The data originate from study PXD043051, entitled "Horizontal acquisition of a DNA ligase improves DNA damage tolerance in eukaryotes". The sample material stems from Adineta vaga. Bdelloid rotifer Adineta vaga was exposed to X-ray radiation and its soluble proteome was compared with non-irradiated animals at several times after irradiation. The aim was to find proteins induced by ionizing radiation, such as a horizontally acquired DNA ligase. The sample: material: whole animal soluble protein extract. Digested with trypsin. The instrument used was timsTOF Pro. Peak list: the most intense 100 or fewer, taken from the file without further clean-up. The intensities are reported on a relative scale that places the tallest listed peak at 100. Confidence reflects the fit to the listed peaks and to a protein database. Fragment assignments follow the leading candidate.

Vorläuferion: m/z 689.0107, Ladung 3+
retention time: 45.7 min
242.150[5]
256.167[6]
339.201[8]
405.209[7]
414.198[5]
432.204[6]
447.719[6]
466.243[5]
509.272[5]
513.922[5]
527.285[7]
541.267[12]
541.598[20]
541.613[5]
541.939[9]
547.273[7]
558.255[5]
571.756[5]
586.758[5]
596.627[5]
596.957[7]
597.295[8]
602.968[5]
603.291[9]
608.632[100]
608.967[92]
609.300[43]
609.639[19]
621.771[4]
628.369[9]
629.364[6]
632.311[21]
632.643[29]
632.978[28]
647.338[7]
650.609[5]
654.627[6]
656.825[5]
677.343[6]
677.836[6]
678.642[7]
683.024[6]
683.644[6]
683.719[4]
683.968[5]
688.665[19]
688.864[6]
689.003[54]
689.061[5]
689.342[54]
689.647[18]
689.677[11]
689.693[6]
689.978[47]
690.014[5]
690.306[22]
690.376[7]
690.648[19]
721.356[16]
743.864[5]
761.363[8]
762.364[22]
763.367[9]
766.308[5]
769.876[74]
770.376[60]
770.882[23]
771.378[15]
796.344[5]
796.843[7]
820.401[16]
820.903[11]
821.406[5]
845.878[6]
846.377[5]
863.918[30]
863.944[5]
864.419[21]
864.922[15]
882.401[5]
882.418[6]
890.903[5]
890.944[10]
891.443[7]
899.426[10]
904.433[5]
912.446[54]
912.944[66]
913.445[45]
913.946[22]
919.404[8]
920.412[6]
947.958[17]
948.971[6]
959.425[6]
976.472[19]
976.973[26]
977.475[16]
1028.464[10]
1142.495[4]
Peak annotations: y3 at 405.21, y5 at 647.34, y6 at 762.36, y7 at 899.43, y8 at 1028.46, y9^2 at 571.76, y11^2 at 677.84, y12^2 at 721.36, y13^2 at 769.88, y14^2 at 820.40, y15^2 at 863.92, y16^2 at 912.45, y16^3 at 608.63, y17^2 at 947.96, y17^3 at 632.31, y18^2 at 976.47, b3 at 242.15, b4 at 339.20, b6 at 527.29, y7-NH3 at 882.40, y13-NH3^2 at 761.36, b6-H2O at 509.27, y16^3 13C at 608.97, y16^3 13C2 at 609.30, y16^3 13C3 at 609.64, y17^3 13C at 632.64, y17^3 13C2 at 632.98, y6 13C at 763.37, y13^2 13C at 770.38, y13^2 13C2 at 770.88, y13^2 13C3 at 771.38, y14^2 13C at 820.90, y14^2 13C2 at 821.41, y15^2 13C at 864.42, y15^2 13C2 at 864.92, y16^2 13C at 912.94, y16^2 13C2 at 913.45, y16^2 13C3 at 913.95, y18^2 13C at 976.97, y18^2 13C2 at 977.48
Peptide: IGAPSTPSLVNEHDIETER 0.99
Mods: none; Monoisotopic mass: 2064.0124 Da; Mass error: -1.0 ppm; Explained intensity: 64%; Bonds covered: 14 of 18; Precursor neutral mass: 2064.010 Da; Residues the ladder does not order: L9-V10, I15-E16, T17-R19